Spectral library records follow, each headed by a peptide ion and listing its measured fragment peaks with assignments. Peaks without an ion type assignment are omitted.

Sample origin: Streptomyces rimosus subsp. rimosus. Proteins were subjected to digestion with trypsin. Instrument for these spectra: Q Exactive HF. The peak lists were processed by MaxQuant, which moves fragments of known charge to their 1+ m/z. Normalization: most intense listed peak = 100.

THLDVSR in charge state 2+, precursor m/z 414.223
72.0818 : 13.24 [imm. V]
74.0611 : 11.20 [a1]
86.0974 : 11.40 [imm. L/I]
110.0721 : 53.27 [imm. H]
112.0877 : 6.44 [imm. R-NH3]
158.0931 : 6.97 [y1-NH3]
175.1197 : 38.62 [y1]
211.1201 : 12.76 [a2]
221.1042 : 8.43 [b2-H2O]
223.1561 : 8.87 [int. HL-CO]
239.1148 : 67.53 [b2]
245.1254 : 10.57 [y2-NH3]
251.1514 : 7.63 [int. HL]
262.1519 : 4.39 [y2]
352.1981 : 8.58 [b3]
361.2207 : 43.87 [y3]
476.2485 : 45.26 [y4]
589.3325 : 100.00 [y5]
726.3919 : 67.58 [y6]
Assignment confidence: 0.99

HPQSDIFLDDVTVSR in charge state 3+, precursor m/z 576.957
120.0813 : 100.00 [imm. F]
175.1195 : 47.48 [y1]
462.2684 : 28.56 [y4]
561.3392 : 16.35 [y5]
660.3184 : 13.59 [b6-H2O]
676.3631 : 22.26 [y6]
678.3229 : 29.50 [b6]
791.3911 : 36.11 [y7]
825.3906 : 30.24 [b7]
904.4741 : 11.36 [y8]
Assignment confidence: 0.99